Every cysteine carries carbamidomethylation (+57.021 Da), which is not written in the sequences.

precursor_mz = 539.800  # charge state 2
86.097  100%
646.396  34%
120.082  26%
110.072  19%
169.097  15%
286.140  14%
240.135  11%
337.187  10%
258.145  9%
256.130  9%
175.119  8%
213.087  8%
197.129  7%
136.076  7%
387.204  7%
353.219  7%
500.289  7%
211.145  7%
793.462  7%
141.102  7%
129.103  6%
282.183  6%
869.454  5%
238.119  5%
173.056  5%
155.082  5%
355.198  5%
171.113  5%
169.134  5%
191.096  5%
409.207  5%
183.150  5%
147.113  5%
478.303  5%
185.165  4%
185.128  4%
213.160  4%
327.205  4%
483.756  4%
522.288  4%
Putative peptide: DGLFPAAFLK
Posterior probability: 99%
Also possible: none
PTMs: none
Bond coverage: 5 of 9
Source protein: Arginine/agmatine antiporter (adiC, A0ABY3YV63)
Taxon: Streptomyces rimosus
Observed mass: 1077.585 Da
Assigned peaks: L/I immonium at 86.10 | F immonium at 120.08 | y1-H2O at 129.10 | internal PA-CO at 141.10 | y1 at 147.11 | internal PA at 169.10 | internal GL at 171.11 | b2 at 173.06 | internal PAA at 240.14 | a3 at 258.15 | b3 at 286.14 | internal FPAA at 387.20 | y4 at 478.30 | internal PAAFL at 500.29 | y6 at 646.40 | y7 at 793.46

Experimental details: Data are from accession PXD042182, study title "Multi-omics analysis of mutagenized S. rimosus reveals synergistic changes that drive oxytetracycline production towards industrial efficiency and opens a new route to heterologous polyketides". Species sampled: Streptomyces rimosus subsp. rimosus. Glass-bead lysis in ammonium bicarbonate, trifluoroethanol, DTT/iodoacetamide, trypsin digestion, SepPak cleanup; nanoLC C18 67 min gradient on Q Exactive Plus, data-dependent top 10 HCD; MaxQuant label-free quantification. Experimental condition: material: cells. Protease used: trypsin. Note that fragments of known charge are reported as if singly charged.